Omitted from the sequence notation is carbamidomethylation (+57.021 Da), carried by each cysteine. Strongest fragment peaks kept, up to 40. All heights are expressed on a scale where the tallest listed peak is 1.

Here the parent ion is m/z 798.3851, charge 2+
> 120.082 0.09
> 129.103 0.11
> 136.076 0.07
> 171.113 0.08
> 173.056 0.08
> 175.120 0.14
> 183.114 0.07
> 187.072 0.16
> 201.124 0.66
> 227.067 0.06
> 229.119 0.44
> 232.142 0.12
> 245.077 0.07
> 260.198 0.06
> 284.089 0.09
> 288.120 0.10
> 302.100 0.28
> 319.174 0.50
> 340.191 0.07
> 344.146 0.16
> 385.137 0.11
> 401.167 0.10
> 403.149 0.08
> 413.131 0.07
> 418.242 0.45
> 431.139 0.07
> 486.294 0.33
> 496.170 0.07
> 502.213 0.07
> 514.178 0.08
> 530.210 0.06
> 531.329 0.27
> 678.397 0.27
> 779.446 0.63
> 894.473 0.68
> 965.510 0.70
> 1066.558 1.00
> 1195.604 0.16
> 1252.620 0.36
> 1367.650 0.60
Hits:
- VEDGETADTFIVSGR - 0.99
PTMs: none
Elemental formula: C67H106N18O27
Error: +5.1 ppm
Explained intensity: 88%
Backbone bonds with an ion: 13 of 14
Observed mass: 1594.756 Da
Residues whose order the peaks leave open: V1-E2
Peaks accounted for: 120.082 = imm. F, 173.056 = int(DG), 175.120 = y1, 187.072 = int(GE), 201.124 = a2, 227.067 = int(ED-H2O), 229.119 = b2, 232.142 = y2, 245.077 = int(ED), 284.089 = int(EDG-H2O), 288.120 = int(GET), 302.100 = int(EDG), 319.174 = y3, 344.146 = b3, 401.167 = b4, 403.149 = int(DGET), 418.242 = y4, 502.213 = a5, 530.210 = b5, 531.329 = y5, 678.397 = y6, 779.446 = y7, 894.473 = y8, 965.510 = y9, 1066.558 = y10, 1195.604 = y11, 1252.620 = y12, 1367.650 = y13

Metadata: The sample was taken from Arabidopsis thaliana. The proteins had been digested by trypsin. Spectra were acquired on Q Exactive.